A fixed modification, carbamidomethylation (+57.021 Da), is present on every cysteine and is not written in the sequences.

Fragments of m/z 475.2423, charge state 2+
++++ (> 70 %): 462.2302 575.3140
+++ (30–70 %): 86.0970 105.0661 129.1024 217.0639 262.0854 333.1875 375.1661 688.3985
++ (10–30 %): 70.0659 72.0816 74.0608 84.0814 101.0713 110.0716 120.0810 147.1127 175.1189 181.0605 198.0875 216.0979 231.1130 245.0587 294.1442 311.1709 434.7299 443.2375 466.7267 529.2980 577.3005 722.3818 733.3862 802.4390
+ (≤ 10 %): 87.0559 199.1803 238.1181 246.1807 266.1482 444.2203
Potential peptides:
1. M(+15.99)NLIESAR (0.99)
Chemical formula: C38H68N12O14S
Error: +0.2 ppm
Intensity explained: 55%
Precursor neutral mass: 948.470 Da
Order not fixed by the main ion series: S6-A7
What each peak is:
86.0970 Imm-L/I
87.0559 Imm-N
175.1189 y1
198.0875 b2-CH4SO
245.0587 b2-NH3
262.0854 b2
311.1709 b3-CH4SO
333.1875 y3
375.1661 b3
444.2203 y4-H2O
462.2302 y4
466.7267 p-NH3²⁺
575.3140 y5
688.3985 y6
802.4390 y7

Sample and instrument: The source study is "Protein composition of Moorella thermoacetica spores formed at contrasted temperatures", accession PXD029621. Sample: Moorella thermoacetica ATCC 39073. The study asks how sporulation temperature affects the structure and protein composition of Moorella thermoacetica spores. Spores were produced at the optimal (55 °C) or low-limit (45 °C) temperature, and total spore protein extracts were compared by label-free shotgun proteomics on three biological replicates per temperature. The sample: strain: ATCC 39073; material: spores; treatment: sporulation at 55 °C; medium: meat liver agar; extract: total spore protein extract. Peptides were generated by digestion with trypsin. Instrument: Exactive Plus; fragmentation: HCD.